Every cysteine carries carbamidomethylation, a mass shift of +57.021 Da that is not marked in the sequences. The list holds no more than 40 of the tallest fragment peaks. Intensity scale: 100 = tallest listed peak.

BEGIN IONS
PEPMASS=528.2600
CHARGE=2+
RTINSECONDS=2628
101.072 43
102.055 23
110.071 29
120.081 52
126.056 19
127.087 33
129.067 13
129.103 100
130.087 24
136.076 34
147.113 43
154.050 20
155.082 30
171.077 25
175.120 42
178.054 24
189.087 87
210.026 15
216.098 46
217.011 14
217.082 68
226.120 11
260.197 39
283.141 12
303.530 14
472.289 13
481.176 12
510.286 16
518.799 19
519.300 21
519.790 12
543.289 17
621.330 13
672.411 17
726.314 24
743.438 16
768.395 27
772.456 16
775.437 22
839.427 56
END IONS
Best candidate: SEAFM(ox)DIVK
Est. probability: 0.98
Mods: oxidation on M5
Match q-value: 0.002
Protein match: Fumarate hydratase class II (fumC, A0ABT6TTG7)
Residues: 173-181
Neutral mass: 1054.505 Da
Order not fixed by the main ion series: S1-E2, M5-V8
Peaks accounted for: 102.06 imm(E) | 120.08 imm(F) | 129.10 y1-H2O | 130.09 y1-NH3 | 147.11 y1 | 189.09 a2 | 217.08 b2 | 481.18 AFM(ox)D internal | 621.33 y5 | 768.40 y6 | 775.44 y7-CH4SO | 839.43 y7

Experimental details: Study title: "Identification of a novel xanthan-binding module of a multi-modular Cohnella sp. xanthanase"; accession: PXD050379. The sample comes from Cohnella sp. Sample details: strain: 56 VKM B-36720; genome: JAZDQE000000000; material: culture supernatant (secretome); extract: in-gel tryptic digest. The digestion used trypsin. These are HCD spectra acquired on Q Exactive HF.